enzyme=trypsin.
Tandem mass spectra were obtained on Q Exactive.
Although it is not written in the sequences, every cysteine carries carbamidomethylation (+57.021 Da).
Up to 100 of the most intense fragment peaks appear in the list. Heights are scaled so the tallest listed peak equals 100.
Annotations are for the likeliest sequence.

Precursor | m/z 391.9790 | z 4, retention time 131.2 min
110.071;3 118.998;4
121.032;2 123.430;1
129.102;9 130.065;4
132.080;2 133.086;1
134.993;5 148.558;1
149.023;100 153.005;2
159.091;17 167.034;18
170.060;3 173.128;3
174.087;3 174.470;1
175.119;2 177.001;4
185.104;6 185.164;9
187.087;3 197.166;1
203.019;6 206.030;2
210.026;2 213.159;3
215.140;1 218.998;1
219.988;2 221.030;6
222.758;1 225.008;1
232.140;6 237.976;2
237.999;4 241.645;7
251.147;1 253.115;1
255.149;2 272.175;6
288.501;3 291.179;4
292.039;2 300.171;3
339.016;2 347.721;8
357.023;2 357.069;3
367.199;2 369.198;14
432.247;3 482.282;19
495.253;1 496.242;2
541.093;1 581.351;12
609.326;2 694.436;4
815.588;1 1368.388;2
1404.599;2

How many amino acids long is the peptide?
Peptide length = 13 residues.

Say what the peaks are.
mz,ion
175.12,y1 +R
232.14,y2 +G
369.20,y3 +H
185.10,y3++
482.28,y4 +I
241.65,y4++
581.35,y5 +V
291.18,y5++
694.44,y6 +L
347.72,y6++
432.25,y7-NH3++
174.09,a2
110.07,imm H
159.09,imm W

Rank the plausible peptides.
NSLKELWLVIHGR
Estimated confidence: firm

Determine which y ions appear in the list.
y1, y2, y3, y4, y5 and y6.